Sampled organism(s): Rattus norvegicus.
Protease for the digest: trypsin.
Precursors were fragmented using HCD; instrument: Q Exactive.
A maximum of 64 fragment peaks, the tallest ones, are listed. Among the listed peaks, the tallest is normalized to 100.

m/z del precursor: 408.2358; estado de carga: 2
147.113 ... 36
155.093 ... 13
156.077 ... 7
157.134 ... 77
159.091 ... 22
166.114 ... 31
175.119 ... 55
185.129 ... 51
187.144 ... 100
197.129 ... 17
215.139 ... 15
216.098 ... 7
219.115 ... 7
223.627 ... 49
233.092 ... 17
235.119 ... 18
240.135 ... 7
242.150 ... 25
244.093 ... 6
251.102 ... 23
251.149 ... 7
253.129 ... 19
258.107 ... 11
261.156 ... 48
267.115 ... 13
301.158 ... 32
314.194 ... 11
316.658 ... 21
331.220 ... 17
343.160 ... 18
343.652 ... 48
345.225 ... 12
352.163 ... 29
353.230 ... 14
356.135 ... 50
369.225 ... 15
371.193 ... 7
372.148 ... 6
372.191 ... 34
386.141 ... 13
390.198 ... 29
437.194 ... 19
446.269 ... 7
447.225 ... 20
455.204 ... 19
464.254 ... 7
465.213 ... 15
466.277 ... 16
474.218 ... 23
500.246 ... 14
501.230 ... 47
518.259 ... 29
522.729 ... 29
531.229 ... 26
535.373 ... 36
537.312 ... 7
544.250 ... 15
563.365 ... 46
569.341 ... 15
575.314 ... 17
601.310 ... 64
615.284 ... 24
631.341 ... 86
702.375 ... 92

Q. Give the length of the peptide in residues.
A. 7 residues.

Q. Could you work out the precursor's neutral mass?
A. Result 814.457 Da; calc: (m/z − 1.00728) × 2.

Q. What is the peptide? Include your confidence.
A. LALQENK, 99%

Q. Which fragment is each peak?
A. 702.375 y6; 631.341 y5; 157.134 a2; 185.129 b2; 261.156 y2; 501.230 y4-NH3; 147.113 y1; 372.191 y3-H2O; 518.259 y4; 390.198 y3; 500.246 y4-H2O; 371.193 int(LQE)

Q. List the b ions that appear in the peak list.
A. b2.

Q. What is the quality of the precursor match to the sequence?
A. Computed m/z 408.2347, giving +2.7 ppm error.

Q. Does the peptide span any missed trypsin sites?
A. None present.

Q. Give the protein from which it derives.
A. Myb-binding protein 1A (Mybbp1a, O35821), residues 272 to 278.